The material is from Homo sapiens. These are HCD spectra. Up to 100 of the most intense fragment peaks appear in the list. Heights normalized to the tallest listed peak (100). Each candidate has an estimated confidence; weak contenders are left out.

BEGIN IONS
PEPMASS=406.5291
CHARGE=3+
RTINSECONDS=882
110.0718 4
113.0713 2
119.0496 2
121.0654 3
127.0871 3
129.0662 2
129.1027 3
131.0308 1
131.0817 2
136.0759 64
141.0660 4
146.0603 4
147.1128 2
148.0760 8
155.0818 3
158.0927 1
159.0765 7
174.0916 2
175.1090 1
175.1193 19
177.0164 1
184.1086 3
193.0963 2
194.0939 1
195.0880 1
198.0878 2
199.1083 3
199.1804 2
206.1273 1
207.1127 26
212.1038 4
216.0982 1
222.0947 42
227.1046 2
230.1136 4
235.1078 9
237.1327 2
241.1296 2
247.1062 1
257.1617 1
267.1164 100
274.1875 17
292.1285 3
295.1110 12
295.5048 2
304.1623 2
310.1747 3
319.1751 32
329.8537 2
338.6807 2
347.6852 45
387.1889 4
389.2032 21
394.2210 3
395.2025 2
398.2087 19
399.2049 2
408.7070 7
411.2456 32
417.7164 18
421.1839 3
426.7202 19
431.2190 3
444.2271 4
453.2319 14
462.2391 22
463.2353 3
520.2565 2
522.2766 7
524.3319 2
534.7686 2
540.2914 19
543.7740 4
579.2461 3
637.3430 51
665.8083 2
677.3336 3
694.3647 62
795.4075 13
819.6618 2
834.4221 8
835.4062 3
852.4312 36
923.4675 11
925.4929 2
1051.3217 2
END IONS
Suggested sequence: MYAGTGPEHVR 99%
PTMs: none
Chemical formula: C52H80N16O16S
Mass error: -0.3 ppm
Bonds covered: 10 of 10
Protein: Golgi-associated RAB2 interactor protein 2 (GARIN2, Q8N9W8)
Residues: 219-229
Ions assigned: imm(H) at 110.0718; internal-GP-CO at 127.0871; internal-AG at 129.0662; internal-GT-CO at 131.0817; imm(Y) at 136.0759; internal-GT-H2O at 141.0660; internal-GP at 155.0818; y1-NH3 at 158.0927; internal-GT at 159.0765; y1 at 175.1193; internal-GTG-H2O at 198.0878; internal-PE-CO at 199.1083; y3^2+ at 206.1273; internal-YA-CO at 207.1127; internal-AGT-H2O at 212.1038; internal-GTG at 216.0982; internal-PE at 227.1046; internal-AGT at 230.1136; internal-YA at 235.1078; internal-HV at 237.1327; y2-NH3 at 257.1617; a2 at 267.1164; y2 at 274.1875; internal-YAG at 292.1285; b2 at 295.1110; y5^2+ at 319.1751; y6-H2O^2+ at 338.6807; y6^2+ at 347.6852; y7-H2O^2+ at 389.2032; y3-NH3 at 394.2210; y7^2+ at 398.2087; y3 at 411.2456; y8-H2O^2+ at 417.7164; internal-GPEH at 421.1839; y8^2+ at 426.7202; y9-H2O^2+ at 453.2319; y9^2+ at 462.2391; y4-H2O at 522.2766; y10-H2O^2+ at 534.7686; y4 at 540.2914; y10^2+ at 543.7740; y5 at 637.3430; y6-NH3 at 677.3336; y6 at 694.3647; y7 at 795.4075; y8-H2O at 834.4221; y8-NH3 at 835.4062; y8 at 852.4312; y9 at 923.4675